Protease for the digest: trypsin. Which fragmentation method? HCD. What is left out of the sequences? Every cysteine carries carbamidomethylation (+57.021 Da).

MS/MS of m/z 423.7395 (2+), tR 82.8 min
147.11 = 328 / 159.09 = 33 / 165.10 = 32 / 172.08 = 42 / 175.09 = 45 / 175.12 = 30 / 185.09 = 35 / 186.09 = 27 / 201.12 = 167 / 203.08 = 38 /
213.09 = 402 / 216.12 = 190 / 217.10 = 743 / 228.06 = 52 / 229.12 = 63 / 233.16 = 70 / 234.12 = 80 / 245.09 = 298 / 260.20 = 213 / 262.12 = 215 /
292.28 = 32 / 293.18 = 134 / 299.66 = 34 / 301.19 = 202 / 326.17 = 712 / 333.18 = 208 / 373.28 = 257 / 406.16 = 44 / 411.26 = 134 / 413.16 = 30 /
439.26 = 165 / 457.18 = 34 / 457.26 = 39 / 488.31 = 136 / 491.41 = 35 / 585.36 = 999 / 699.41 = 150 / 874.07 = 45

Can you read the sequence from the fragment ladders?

Converting the precursor at m/z 423.7395 (2+) to neutral mass gives 845.464 Da.

y ladder from the C-terminus, baseline water + proton = 19.018:
y1 147.11: +128.09 = K
y2 260.20: +113.09 = L/I
y3 373.28: +113.08 = L/I
y4 488.31: +115.03 = D
y5 585.36: +97.05 = P
From the final y ion to the whole peptide (MH+): 261.11 = tentatively F + N, order unknown

Combined: [261.11 Da]PDLLK. These steps give only the mass of each gap. Leu and Ile weigh the same, so both are written L.

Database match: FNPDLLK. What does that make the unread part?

Gap 261.11 -> FN (261.111)
Calculated mass 845.465 Da; observed 845.464 Da.

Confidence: 99%
Peaks accounted for:
mz,ion
585.36,y5
326.17,internal PDL
213.09,internal PD
147.11,y1
245.09,b2-NH3
373.28,y3
262.12,b2
260.20,y2
201.12,internal DL-CO
439.26,internal PDLL
488.31,y4
293.18,y5++
234.12,a2
229.12,internal DL
185.09,internal PD-CO
457.18,b4-NH3